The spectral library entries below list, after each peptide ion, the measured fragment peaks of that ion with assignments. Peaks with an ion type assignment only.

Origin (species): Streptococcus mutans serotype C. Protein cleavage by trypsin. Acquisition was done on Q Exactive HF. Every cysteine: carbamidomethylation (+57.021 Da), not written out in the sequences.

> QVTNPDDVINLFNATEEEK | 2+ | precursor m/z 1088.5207
200.139	823	a2+
216.097	452	int TN
228.134	627	b2+
311.172	136	b3-H2O+
312.155	188	b3-NH3+
328.113	647	int PDD
329.183	175	b3+
387.187	169	y3-H2O+
405.199	128	y3+
425.214	177	b4-H2O+
427.184	132	int PDDV
443.222	158	b4+
534.241	152	y4+
635.284	401	y5+
637.294	119	b6-H2O+
654.307	151	int PDDVIN
706.325	350	y6+
753.300	170	b7-NH3+
803.347	120	y7-NH3+
820.369	721	y7+
851.389	125	b8-H2O+
965.461	113	b9-NH3+
967.443	843	y8+
1080.506	639	y9+
1194.564	999	y10+
1307.643	819	y11+
1406.699	301	y12+
1521.740	170	y13+
1716.783	159	y15-NH3+
1733.821	873	y15+
Confidence: 0.99

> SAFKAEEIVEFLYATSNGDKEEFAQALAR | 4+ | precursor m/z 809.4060
229.118	241	int VE
246.156	190	y2+
359.238	177	y3+
430.278	613	y4+
488.263	175	b9++
552.776	173	b10++
558.334	229	y5+
629.370	699	y6+
634.320	197	b6+
763.358	456	b7+
768.373	239	y14++
768.874	254	y14++ isotope
776.436	605	y7+
818.904	247	y15++
854.412	538	y16++
876.444	999	b8+
905.482	471	y8+
935.944	706	y17++
936.446	937	y17++ isotope
975.512	519	b9+
1034.511	495	y9+
1104.557	854	b10+
1162.613	212	y10+
1251.629	495	b11+
1334.655	193	y12+
Confidence: 0.99

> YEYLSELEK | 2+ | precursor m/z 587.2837
84.045	77	imm(E-H2O)
84.081	203	imm(K-NH3)
86.097	373	imm(L/I)
102.055	135	imm(E)
129.102	320	y1-H2O+
130.086	89	y1-NH3+
136.076	999	imm(Y)
147.112	171	y1+
189.087	48	int SE-CO
217.082	63	int SE
258.145	58	y2-H2O+
265.118	381	a2+
293.113	219	b2+
330.166	72	int LSE
389.239	70	y3+
605.312	158	y5+
718.396	75	y6+
881.460	220	y7+
1010.503	105	y8+
Confidence: 0.90